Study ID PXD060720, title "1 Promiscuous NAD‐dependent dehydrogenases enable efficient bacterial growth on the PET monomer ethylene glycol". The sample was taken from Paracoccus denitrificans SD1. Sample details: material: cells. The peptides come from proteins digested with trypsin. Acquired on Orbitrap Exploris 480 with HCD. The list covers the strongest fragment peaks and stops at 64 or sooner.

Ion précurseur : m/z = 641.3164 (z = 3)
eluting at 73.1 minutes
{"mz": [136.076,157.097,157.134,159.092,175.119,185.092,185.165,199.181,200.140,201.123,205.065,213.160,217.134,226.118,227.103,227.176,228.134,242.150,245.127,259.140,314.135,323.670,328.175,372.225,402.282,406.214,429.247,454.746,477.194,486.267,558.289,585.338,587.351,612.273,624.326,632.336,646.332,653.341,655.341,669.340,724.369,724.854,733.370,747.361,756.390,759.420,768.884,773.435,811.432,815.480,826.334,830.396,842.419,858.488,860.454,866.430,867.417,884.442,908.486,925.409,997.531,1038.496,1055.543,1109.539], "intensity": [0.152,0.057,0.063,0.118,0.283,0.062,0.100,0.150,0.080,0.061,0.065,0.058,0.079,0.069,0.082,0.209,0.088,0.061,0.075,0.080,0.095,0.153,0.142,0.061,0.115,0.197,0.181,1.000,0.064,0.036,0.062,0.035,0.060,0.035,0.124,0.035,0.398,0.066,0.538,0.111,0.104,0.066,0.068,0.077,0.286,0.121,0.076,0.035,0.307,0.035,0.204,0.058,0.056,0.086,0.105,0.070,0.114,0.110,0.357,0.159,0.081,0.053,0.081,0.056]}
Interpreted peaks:
136.076 imm Y
157.097 a2
159.092 imm W
185.092 b2
314.135 b3
328.175 y6(2+)
372.225 y3
429.247 y4
477.194 b4
558.289 y5
655.341 y6
756.390 y7
826.334 b6
866.430 y8-H2O
867.417 y8-NH3
884.442 y8
925.409 b7
997.531 y9
1038.496 b8
Proposed peptide: SPEYYWVLQTPEGPQK [99%]
Mods: none | Chemical formula: C90H128N20O27 | Precursor mass error: +0.8 ppm | Intensity explained: 32% | Backbone bonds with an ion: 11 of 15 | Source protein: Transcriptional regulator, LysR family (Pden_4256, A1B9X6) | Measured neutral mass: 1920.927 Da
Another precursor seems to contribute: ILFPPEVPVDR (2+, m/z 641.36): y1 175.119, b2 227.176, y4 486.267, y5 585.338, y7 811.432, y8 908.486